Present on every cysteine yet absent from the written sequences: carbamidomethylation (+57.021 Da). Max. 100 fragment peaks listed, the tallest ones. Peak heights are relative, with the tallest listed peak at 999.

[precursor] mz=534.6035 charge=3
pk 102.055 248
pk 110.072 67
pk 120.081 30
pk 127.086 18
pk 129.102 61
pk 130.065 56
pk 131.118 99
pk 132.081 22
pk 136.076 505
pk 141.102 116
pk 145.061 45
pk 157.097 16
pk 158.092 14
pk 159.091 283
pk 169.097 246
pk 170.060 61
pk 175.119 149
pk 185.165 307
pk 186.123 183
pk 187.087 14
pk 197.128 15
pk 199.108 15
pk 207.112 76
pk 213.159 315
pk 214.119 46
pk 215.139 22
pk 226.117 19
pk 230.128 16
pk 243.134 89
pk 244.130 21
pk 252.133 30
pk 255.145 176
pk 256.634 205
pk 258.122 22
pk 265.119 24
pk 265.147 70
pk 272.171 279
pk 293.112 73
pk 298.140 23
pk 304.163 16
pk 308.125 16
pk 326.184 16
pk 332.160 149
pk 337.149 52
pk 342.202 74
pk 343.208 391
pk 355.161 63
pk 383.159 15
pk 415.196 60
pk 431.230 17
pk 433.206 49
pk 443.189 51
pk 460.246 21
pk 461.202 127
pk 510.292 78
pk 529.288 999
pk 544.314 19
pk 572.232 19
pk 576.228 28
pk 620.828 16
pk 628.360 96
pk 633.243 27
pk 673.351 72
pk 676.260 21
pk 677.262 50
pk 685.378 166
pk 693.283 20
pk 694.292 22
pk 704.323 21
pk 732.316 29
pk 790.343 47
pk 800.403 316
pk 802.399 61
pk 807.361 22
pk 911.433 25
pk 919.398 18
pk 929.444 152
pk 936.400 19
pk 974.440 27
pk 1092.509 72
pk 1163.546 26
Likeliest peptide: VLEPAYEDGVWAPR 99%
PTMs: none
Chemical formula: C74H108N18O22
Precursor error: +0.1 ppm
Cleavages seen: 12 of 13
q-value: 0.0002
Precursor neutral mass: 1600.789 Da
Order not shown by the fragments: V1-L2
What each peak is: y(4) at 529.29; imm. Y at 136.08; y(3) at 343.21; y(7) at 800.40; b(2) at 213.16; a(2) at 185.17; imm. W at 159.09; y(2) at 272.17; imm. E at 102.06; int PA at 169.10; y(4)-NH3 2+ at 256.63; y(2)-NH3 at 255.15; y(6) at 685.38; y(8) at 929.44; y(1) at 175.12; int PAY at 332.16; int EPAY at 461.20; int PA-CO at 141.10; y(5) at 628.36; int LE at 243.13; b(5) at 510.29; b(3) at 342.20; int YE at 293.11; b(6) at 673.35; y(9) at 1092.51; y(4) 2+ at 265.15; b(7) at 802.40; int GV-CO at 129.10; int PAYED at 576.23; b(9) at 974.44; y(10) at 1163.55; y(8)-H2O at 911.43; int YE-CO at 265.12; int EPA at 298.14; int WA at 258.12; int LE-CO at 215.14; int GV at 157.10; y(3)-NH3 at 326.18; int WA-CO at 230.13; y(1)-NH3 at 158.09

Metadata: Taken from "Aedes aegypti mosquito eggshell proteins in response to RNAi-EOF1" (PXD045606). Sample from Aedes aegypti aegypti. Experimental condition: material: eggshell from mature ovarian follicles; extract: 6 M guanidine hydrochloride extraction, gel band; time: 4 days after blood meal. The proteins underwent trypsin digestion. Measurements were performed with Q Exactive Plus as the instrument.